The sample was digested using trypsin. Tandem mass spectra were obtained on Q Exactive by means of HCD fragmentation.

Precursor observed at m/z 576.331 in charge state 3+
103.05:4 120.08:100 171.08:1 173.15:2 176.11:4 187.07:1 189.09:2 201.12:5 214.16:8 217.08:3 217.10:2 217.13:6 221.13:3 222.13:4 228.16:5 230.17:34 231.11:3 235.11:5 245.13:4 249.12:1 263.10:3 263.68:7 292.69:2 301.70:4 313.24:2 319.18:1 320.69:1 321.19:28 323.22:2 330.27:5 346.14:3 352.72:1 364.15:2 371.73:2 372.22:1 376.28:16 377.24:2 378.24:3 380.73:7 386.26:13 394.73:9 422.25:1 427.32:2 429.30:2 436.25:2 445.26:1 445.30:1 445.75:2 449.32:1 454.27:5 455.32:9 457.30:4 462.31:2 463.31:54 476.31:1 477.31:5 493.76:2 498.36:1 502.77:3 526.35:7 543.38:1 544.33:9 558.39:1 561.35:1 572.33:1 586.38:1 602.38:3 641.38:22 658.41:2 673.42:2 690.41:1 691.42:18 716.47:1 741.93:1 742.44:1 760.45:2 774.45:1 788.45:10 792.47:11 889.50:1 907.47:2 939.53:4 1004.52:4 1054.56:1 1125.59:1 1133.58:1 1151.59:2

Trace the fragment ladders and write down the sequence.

The 3+ precursor at m/z 576.331 corresponds to a neutral mass of 1725.971 Da.

y ladder as read from the C-terminus, with water plus a proton (19.018) as the base:
y1 376.28: +357.26 = K(+229.16)
y2 463.31: +87.03 = S
y4 691.42: +228.11 = possibly D + L/I, or E + V, or M + P
y5 792.47: +101.05 = T
y6 939.53: +147.06 = F
y7 1054.56: +115.03 = D
y8 1125.59: +71.03 = A
Gap from the last y ion to MH+: 601.39 = a gap (residues unknown)

Stepping through the b ions from the N-terminus, beginning from a proton (1.007):
b2 245.13: +244.12 = possibly F + P, or L/I + M
b3 602.38: +357.25 = K(+229.16)
b4 673.42: +71.04 = A
b5 788.45: +115.03 = D
b? 1151.59: +363.14 = a gap (residues unknown)
From the final b ion to the full peptide (MH+, water subtracted): 557.38 = a gap (residues unknown)

Between the cleavages of b 1151.59 and y 691.42, by the precursor mass: 115.02 = D
Between the cleavages of b 1151.59 and y 463.31, by the precursor mass: 113.09 = L/I

These steps get as far as {244.12}K[TMT6plex]ADFTDLSK[TMT6plex], leaving the gaps open. Mass does not tell L from I, so L stands for either.

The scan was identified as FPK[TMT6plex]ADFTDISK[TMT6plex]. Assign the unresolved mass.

The gap of 244.12 is FP, calculated 244.121.
Its calculated mass is 1725.971 Da, and the precursor gives 1725.971.

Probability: 0.99
Labelled peaks:
376.28  y(1)
463.31  y(2)
691.42  y(4)
792.47  y(5)
939.53  y(6)
1054.56  y(7)
1125.59  y(8)
741.93  y(9)^2
245.13  b(2)
602.38  b(3)
301.70  b(3)^2
673.42  b(4)
788.45  b(5)
394.73  b(5)^2
1151.59  b(8)
445.30  y(2)-H2O
774.45  y(5)-H2O
292.69  b(3)-H2O^2
1133.58  b(8)-H2O
217.13  a(2)
760.45  a(5)
187.07  internal-AD
189.09  internal-TD-CO
201.12  internal-IS
217.08  internal-TD
221.13  internal-FT-CO
231.11  internal-FT-H2O
235.11  internal-DF-CO
249.12  internal-FT
263.10  internal-DF
346.14  internal-DFT-H2O
364.15  internal-DFT
427.32  internal-PK[TMT6plex]-CO
429.30  internal-K[TMT6plex]A
455.32  internal-PK[TMT6plex]
526.35  internal-PK[TMT6plex]A
544.33  internal-K[TMT6plex]AD
641.38  internal-PK[TMT6plex]AD
889.50  internal-PK[TMT6plex]ADFT
120.08  imm. F
230.17  cleaved tag